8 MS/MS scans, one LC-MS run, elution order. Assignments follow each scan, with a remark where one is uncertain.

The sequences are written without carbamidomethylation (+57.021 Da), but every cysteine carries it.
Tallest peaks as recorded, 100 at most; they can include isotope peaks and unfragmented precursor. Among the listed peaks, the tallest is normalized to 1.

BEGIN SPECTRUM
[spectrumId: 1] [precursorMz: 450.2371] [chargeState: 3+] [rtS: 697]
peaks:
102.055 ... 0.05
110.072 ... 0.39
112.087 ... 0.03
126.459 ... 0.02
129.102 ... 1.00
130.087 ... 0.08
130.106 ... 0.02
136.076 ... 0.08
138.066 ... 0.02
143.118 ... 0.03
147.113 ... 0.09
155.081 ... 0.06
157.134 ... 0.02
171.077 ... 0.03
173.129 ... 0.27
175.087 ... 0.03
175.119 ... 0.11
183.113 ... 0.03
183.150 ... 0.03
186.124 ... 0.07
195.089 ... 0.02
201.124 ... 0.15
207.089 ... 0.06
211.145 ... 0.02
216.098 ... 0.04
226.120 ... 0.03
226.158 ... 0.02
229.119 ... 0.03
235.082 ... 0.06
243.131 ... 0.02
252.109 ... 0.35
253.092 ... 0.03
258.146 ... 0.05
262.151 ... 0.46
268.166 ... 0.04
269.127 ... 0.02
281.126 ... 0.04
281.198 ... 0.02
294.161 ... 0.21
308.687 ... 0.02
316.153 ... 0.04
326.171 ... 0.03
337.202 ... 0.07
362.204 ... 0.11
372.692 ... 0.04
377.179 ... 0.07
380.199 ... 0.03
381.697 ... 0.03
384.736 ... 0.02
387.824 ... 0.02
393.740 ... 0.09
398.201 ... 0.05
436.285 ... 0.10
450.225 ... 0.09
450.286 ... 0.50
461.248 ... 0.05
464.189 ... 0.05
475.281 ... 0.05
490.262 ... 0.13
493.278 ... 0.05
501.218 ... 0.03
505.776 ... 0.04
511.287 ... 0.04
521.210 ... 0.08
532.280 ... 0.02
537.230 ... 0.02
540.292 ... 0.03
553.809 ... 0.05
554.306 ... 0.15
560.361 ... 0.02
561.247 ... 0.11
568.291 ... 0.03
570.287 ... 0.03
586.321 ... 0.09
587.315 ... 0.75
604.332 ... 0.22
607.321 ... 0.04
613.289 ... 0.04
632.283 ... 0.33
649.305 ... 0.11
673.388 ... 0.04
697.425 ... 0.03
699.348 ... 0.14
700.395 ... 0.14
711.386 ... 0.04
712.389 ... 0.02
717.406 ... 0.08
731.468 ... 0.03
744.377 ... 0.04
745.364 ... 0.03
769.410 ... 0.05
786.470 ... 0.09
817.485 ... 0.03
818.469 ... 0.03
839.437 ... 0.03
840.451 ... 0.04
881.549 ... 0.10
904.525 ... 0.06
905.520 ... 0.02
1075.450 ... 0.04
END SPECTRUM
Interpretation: M(ox)REQAIELSQK - 90%
Annotation:
147.113,y1
362.204,y3
475.281,y4
604.332,y5
717.406,y6
561.247,b4
281.126,b4²⁺
632.283,b5
745.364,b6
129.102,y1-H2O
130.087,y1-NH3
258.146,y2-NH3
586.321,y5-H2O
294.161,y5-NH3²⁺
700.395,y6-NH3
102.055,imm(E)
112.087,imm(R-NH3)
130.106,y1-H2O M+1

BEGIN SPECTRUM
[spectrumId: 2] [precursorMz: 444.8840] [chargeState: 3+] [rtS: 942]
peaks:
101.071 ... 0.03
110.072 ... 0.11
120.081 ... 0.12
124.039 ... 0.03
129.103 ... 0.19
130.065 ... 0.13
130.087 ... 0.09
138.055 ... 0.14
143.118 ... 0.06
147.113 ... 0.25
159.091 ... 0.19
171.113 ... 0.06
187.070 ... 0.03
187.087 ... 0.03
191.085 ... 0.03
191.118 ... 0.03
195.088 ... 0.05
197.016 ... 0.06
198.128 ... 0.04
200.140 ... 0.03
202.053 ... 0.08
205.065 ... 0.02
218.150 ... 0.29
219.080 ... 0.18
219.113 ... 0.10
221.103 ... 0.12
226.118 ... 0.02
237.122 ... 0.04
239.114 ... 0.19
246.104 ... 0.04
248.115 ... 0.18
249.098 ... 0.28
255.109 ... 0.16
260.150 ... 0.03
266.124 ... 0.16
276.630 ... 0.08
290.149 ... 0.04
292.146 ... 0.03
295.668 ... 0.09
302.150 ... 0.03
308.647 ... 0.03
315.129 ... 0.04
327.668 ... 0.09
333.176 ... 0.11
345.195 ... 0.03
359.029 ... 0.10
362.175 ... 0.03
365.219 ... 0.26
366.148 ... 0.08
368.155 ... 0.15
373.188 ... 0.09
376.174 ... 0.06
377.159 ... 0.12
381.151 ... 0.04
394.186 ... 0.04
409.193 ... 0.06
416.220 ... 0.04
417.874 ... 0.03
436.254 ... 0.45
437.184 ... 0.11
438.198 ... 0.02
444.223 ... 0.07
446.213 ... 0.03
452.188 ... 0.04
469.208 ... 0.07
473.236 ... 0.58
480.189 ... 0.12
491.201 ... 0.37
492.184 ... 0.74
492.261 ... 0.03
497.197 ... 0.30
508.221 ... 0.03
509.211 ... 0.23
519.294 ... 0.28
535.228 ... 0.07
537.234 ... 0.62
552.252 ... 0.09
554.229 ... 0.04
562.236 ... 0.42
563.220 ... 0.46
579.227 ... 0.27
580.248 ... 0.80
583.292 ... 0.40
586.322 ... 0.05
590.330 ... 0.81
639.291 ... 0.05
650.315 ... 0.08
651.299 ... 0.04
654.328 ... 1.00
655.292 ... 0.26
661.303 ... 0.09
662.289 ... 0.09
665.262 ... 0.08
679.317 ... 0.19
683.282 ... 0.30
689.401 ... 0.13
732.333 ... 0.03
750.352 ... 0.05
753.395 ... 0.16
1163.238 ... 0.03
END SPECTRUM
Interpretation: QHQDAVAM(ox)AFAK - 99%
Annotation:
147.113,y1
218.150,y2
365.219,y3
436.254,y4
583.292,y5
292.146,y5²⁺
654.328,y6
327.668,y6²⁺
753.395,y7
266.124,b2
394.186,b3
509.211,b4
255.109,b4²⁺
580.248,b5
679.317,b6
750.352,b7
129.103,y1-H2O
130.087,y1-NH3
200.140,y2-H2O
519.294,y5-CH4SO
260.150,y5-CH4SO²⁺
590.330,y6-CH4SO
295.668,y6-CH4SO²⁺
689.401,y7-CH4SO
248.115,b2-H2O
249.098,b2-NH3
376.174,b3-H2O
377.159,b3-NH3
491.201,b4-H2O
492.184,b4-NH3
246.104,b4-H2O²⁺
562.236,b5-H2O
563.220,b5-NH3
661.303,b6-H2O
662.289,b6-NH3
101.071,a1
552.252,a5
143.118,internal AV-CO
171.113,internal AV
187.070,internal DA
191.085,internal AM(ox)-CO
191.118,internal AF-CO
219.080,internal AM(ox)
219.113,internal AF
290.149,internal AFA
315.129,internal QDA
366.148,internal M(ox)AF
381.151,internal HQD
437.184,internal AM(ox)AF
452.188,internal HQDA
110.072,imm(H)
120.081,imm(F)
Another precursor seems to contribute: THEEWIGM(ox)GEK [z=3] - b2 239.114, y3 333.176, b3 368.155, b4 497.197, y5 537.234, y6 650.315, b5 683.282

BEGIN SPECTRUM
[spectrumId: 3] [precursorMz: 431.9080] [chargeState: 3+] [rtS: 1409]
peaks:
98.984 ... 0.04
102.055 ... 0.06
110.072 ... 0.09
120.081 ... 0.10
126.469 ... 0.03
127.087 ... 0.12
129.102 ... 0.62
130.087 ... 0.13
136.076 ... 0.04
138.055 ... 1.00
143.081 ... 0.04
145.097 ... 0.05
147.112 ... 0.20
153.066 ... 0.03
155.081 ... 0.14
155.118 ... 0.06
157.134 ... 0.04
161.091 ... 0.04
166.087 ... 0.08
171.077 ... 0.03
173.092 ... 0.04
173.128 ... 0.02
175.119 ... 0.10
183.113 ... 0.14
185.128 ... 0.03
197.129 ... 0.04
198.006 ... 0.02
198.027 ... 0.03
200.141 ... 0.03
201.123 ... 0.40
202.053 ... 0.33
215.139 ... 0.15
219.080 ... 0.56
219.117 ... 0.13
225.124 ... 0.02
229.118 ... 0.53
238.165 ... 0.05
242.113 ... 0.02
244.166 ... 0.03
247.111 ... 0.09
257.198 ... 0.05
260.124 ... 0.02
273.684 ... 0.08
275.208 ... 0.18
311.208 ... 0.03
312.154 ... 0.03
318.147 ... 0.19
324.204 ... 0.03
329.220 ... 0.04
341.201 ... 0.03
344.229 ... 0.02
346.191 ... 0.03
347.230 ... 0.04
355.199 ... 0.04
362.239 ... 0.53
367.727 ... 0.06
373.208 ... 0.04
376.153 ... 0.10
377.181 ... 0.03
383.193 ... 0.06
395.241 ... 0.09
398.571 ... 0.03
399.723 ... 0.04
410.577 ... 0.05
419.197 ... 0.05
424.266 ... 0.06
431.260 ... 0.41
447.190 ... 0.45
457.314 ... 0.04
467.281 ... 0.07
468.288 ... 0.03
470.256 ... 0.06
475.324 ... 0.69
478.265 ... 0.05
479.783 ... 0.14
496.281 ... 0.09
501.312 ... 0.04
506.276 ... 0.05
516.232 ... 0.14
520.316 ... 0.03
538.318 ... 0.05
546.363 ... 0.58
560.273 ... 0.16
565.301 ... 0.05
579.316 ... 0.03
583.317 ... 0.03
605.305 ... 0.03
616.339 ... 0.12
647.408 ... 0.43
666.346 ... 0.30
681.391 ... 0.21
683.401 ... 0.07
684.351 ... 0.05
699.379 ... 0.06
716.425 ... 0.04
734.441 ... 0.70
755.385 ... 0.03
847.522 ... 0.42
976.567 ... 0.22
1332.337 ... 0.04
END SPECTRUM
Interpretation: AM(ox)VEISTALSKK - 99%
Annotation:
147.112,y1
275.208,y2
362.239,y3
475.324,y4
238.165,y4²⁺
546.363,y5
273.684,y5²⁺
647.408,y6
324.204,y6²⁺
734.441,y7
367.727,y7²⁺
847.522,y8
424.266,y8²⁺
976.567,y9
538.318,y10²⁺
219.080,b2
318.147,b3
447.190,b4
560.273,b5
129.102,y1-H2O
130.087,y1-NH3
257.198,y2-H2O
344.229,y3-H2O
457.314,y4-H2O
716.425,y7-H2O
479.783,y9-H2O²⁺
155.081,b2-CH4SO
383.193,b4-CH4SO
684.351,b7-CH4SO
565.301,b11-H2O²⁺
419.197,a4
410.577,parent-CH4SO³⁺
145.097,internal TA-CO
157.134,internal AL-CO
173.092,internal TA
173.128,internal IS-CO
183.113,internal IS-H2O
185.128,internal AL
201.123,internal IS
219.117,internal M(ox)V-CO
229.118,internal VE
242.113,internal STA-H2O
247.111,internal M(ox)V
260.124,internal STA
311.208,internal LSK-H2O
329.220,internal LSK
373.208,internal ISTA
376.153,internal M(ox)VE
102.055,imm(E)

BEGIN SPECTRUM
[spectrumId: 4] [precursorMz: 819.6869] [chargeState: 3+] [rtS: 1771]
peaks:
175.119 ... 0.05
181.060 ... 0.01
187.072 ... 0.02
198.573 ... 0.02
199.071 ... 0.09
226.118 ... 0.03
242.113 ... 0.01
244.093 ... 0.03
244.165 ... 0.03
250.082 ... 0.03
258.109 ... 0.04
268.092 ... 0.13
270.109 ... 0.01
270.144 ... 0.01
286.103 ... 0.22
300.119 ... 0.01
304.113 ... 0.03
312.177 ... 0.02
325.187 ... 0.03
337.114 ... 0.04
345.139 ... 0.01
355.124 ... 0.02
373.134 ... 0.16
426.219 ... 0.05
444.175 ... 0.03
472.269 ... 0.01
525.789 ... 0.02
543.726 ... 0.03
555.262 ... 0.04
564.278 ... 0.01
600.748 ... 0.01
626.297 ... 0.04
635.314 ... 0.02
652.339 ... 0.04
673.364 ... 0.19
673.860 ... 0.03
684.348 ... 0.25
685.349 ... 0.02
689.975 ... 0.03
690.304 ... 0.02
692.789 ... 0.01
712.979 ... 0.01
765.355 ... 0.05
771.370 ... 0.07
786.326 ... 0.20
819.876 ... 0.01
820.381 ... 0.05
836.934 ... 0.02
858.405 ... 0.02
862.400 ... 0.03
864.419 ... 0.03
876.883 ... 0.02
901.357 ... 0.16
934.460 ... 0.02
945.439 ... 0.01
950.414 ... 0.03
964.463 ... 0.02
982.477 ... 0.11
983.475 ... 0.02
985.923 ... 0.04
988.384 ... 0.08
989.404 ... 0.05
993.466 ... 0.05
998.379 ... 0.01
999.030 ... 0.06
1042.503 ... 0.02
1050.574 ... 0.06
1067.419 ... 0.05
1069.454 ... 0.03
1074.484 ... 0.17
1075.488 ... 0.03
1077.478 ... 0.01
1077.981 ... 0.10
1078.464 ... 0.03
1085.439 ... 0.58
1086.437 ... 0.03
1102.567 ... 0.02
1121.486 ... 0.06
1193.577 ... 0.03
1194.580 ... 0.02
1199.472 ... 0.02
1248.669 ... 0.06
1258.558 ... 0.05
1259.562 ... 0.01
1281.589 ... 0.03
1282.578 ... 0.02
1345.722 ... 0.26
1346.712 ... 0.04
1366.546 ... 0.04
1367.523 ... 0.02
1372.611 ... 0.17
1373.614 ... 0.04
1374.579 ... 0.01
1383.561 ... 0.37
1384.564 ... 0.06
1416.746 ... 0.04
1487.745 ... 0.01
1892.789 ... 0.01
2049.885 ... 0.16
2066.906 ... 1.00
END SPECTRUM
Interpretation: (ac)-SSSSPAFRPDPSNPSDCAENHR - 99%
Annotation:
175.119,y1
312.177,y2
426.219,y3
555.262,y4
626.297,y5
786.326,y6
901.357,y7
988.384,y8
1085.439,y9
1199.472,y10
1383.561,y12
2066.906,y18
1077.478,y19²⁺
304.113,b3
862.400,b8
1074.484,b10
1258.558,b12
1372.611,b13
1067.419,y9-H2O
1366.546,y12-NH3
2049.885,y18-NH3
199.071,b2-H2O
286.103,b3-H2O
373.134,b4-H2O
244.093,internal EN
300.119,internal DPS
472.269,internal PAFR
684.348,internal PAFRPD
685.349,internal PAFRPD M+1
1075.488,b10 M+1
1086.437,y9 M+1
1259.562,b12 M+1
1373.614,b13 M+1
1384.564,y12 M+1

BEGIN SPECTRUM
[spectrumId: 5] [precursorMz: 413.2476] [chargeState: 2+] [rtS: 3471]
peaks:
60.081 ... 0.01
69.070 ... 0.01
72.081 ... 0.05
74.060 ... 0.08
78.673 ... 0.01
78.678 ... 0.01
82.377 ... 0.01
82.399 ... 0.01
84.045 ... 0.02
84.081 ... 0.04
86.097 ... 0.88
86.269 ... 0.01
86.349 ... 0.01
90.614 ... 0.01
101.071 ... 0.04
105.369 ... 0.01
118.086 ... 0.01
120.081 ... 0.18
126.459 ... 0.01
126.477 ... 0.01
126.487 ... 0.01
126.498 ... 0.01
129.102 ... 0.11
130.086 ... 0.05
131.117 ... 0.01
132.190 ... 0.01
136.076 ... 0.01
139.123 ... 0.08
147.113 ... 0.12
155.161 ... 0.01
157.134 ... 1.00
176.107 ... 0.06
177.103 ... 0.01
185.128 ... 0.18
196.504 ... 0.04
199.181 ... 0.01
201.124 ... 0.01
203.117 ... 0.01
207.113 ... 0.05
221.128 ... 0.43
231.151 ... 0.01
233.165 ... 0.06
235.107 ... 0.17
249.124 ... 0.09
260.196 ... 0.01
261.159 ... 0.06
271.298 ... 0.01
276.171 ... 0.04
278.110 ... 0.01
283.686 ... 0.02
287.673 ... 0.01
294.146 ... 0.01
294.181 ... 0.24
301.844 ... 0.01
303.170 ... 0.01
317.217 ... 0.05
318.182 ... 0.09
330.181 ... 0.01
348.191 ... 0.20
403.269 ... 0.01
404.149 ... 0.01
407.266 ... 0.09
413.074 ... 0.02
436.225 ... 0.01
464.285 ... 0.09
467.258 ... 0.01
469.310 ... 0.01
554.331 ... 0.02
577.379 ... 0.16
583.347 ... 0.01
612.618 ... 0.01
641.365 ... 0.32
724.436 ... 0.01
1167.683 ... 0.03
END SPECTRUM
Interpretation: TFIFGIK - 95%
Annotation:
147.113,y1
260.196,y2
317.217,y3
464.285,y4
724.436,y6
249.124,b2
129.102,y1-H2O
130.086,y1-NH3
74.060,a1
221.128,a2
233.165,internal FI-CO
261.159,internal FI
318.182,internal IFG
84.081,imm(K-NH3)
86.097,imm(L/I)
120.081,imm(F)

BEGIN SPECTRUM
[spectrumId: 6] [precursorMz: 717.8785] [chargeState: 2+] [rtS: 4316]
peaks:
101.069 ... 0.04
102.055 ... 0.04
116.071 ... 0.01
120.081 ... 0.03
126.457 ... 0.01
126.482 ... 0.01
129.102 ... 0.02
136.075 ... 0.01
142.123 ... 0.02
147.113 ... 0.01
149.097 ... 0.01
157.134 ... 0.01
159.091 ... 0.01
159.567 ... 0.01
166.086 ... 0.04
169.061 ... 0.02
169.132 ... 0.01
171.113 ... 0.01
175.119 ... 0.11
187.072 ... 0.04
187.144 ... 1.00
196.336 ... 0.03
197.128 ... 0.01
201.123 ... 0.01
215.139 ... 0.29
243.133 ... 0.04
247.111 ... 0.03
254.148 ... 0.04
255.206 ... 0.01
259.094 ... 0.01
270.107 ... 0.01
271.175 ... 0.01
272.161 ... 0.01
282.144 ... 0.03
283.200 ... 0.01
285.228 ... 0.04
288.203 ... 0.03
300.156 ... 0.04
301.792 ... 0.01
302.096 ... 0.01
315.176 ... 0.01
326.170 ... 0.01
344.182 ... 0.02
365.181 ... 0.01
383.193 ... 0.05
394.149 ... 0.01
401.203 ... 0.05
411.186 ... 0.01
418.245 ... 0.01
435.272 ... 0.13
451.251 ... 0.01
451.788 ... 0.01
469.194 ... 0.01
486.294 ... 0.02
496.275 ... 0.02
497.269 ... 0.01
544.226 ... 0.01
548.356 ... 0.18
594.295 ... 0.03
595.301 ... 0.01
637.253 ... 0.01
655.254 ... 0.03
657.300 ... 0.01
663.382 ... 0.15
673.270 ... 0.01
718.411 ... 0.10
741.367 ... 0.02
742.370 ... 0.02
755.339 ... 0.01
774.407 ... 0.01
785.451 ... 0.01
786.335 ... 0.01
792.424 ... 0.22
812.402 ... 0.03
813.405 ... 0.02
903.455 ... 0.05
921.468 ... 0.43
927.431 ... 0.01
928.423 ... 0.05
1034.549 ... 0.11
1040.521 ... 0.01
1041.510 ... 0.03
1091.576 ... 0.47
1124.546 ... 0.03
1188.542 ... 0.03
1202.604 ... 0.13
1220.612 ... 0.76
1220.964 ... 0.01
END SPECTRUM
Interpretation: TIEGLEEDIFIR - 99%
Annotation:
175.119,y1
288.203,y2
435.272,y3
548.356,y4
663.382,y5
792.424,y6
921.468,y7
1034.549,y8
1091.576,y9
1220.612,y10
215.139,b2
344.182,b3
401.203,b4
271.175,y2-NH3
418.245,y3-NH3
774.407,y6-H2O
903.455,y7-H2O
1202.604,y10-H2O
197.128,b2-H2O
326.170,b3-H2O
383.193,b4-H2O
496.275,b5-H2O
187.144,a2
169.061,internal EG-H2O
171.113,internal GL
187.072,internal EG
243.133,internal IE
259.094,internal EE
282.144,internal IEG-H2O
300.156,internal IEG
102.055,imm(E)
120.081,imm(F)

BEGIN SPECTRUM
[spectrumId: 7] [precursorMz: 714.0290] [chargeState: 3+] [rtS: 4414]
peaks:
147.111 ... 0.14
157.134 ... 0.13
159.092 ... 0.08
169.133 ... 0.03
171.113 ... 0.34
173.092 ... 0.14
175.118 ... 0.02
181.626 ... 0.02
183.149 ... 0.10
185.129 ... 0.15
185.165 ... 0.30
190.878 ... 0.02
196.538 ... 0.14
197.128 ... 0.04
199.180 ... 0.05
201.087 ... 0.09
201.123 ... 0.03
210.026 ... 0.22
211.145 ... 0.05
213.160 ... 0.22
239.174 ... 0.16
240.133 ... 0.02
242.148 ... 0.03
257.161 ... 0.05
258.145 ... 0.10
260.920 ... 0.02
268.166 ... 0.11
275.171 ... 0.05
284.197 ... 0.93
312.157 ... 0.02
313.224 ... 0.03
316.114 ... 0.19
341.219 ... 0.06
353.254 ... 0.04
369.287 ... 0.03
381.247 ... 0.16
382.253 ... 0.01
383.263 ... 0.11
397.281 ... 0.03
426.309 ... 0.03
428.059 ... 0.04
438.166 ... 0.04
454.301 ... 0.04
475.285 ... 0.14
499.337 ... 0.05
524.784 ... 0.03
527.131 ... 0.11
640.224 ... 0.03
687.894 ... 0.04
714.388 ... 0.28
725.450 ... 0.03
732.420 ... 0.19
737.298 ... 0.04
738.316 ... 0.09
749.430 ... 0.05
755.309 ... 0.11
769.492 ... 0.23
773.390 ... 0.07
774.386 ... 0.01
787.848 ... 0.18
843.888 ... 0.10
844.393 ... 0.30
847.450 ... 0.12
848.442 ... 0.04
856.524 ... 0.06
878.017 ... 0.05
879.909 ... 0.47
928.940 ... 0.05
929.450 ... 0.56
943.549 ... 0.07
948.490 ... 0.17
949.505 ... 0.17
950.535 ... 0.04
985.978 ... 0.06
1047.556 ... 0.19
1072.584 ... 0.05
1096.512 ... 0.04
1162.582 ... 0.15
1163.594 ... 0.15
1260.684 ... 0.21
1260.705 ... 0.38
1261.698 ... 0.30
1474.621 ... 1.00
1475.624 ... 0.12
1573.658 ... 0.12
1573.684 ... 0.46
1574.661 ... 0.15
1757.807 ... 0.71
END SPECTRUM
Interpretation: LLGVEVASFGDFFADRDGPK - 60%
Annotation:
147.111,y1
1757.807,y16
928.940,y17²⁺
284.197,b3
383.263,b4
199.180,a2

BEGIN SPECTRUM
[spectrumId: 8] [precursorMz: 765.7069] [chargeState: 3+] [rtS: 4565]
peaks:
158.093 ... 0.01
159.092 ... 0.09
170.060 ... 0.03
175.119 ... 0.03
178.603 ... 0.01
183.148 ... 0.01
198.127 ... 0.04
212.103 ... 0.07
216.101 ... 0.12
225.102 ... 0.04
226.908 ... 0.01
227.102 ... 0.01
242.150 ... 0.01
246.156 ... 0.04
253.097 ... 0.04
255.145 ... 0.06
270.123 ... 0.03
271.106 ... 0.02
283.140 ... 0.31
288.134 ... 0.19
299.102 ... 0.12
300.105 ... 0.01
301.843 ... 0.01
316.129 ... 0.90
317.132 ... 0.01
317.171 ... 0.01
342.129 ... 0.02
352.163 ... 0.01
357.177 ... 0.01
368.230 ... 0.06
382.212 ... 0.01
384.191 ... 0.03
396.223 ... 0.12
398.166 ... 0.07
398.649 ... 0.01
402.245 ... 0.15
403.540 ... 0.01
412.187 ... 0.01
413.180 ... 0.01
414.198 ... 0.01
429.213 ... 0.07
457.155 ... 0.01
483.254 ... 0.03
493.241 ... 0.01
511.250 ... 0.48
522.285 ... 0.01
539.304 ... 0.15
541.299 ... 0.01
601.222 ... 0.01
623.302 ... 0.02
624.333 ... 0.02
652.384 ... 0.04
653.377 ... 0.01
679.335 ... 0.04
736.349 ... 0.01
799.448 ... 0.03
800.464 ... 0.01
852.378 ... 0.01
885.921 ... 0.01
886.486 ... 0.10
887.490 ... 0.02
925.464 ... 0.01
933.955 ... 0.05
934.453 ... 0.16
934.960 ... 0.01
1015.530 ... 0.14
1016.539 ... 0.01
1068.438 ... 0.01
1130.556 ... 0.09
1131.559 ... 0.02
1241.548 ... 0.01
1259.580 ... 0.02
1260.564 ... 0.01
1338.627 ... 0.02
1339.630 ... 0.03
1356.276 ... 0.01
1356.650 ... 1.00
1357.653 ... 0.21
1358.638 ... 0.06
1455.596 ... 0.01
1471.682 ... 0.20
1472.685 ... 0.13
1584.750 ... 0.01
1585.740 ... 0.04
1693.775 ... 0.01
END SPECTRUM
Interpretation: WEIPGGAIDPEDESFLHGVAR - 99%
Annotation:
175.119,y1
246.156,y2
402.245,y4
539.304,y5
652.384,y6
799.448,y7
886.486,y8
1015.530,y9
1130.556,y10
1356.650,y12
1471.682,y13
736.349,y13²⁺
1584.750,y14
933.955,y18²⁺
316.129,b2
429.213,b3
158.093,y1-NH3
1338.627,y12-H2O
1339.630,y12-NH3
288.134,a2
212.103,internal PGG
227.102,internal PE
242.150,internal GAI
283.140,internal PGGA
342.129,internal DPE
357.177,internal GAID
396.223,internal PGGAI
457.155,internal DPED
511.250,internal PGGAID
159.092,imm(W)
317.132,b2 M+1
887.490,y8 M+1
1016.539,y9 M+1
1131.559,y10 M+1
1357.653,y12 M+1
1472.685,y13 M+1

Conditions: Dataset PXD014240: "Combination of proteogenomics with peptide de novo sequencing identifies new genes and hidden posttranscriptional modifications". Derived from Sordaria macrospora. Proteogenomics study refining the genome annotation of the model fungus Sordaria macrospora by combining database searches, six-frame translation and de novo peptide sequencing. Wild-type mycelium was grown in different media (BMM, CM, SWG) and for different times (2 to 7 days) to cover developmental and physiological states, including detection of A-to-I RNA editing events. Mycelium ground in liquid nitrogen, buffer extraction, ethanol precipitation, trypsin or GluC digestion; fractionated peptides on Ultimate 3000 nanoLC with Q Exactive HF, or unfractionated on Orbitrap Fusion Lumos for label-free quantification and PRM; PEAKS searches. Sample details: strain: R19027 (wild type); genotype: wild type; genome: PRJNA391581; material: mycelium; time: 7 days; medium: BMM liquid medium; method: trypsin digestion, pH 8. The digesting enzyme was trypsin.